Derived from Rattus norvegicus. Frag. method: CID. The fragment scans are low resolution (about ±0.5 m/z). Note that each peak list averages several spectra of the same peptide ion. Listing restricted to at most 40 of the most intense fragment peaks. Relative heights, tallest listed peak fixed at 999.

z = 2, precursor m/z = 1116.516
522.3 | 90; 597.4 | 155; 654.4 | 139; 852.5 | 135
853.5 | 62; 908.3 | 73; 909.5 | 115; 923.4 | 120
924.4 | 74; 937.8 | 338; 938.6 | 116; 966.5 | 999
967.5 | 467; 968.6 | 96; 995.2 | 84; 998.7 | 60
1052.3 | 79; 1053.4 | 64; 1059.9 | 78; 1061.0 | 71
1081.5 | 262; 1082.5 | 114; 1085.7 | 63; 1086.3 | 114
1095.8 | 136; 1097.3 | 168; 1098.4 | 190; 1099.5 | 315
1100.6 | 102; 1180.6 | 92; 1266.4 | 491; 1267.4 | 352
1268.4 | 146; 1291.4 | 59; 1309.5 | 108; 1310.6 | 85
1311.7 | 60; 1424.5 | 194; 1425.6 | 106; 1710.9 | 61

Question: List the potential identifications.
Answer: [Acetyl]-AMNYSAKDEVDGGPTGPPGGAAK
Estimated probability: 99%

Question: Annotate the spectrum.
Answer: b4 (522.3), y7 (597.4), y8 (654.4), y10 (852.5), y10 isotope (853.5), y11 (909.5), b8 (923.4), b8 isotope (924.4), y20 2+ (937.8), y12 (966.5), y12 isotope (967.5), b9 (1052.3), b9 isotope (1053.4), y22 2+ (1059.9), y13 (1081.5), y13 isotope (1082.5), y14 (1180.6), b11 (1266.4), b11 isotope (1267.4), y15 (1309.5), y15 isotope (1310.6), y16 (1424.5), y16 isotope (1425.6), y19 (1710.9)

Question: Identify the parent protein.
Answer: Cell cycle control protein 50A (Tmem30a, Q6AY41), residues 2 to 24.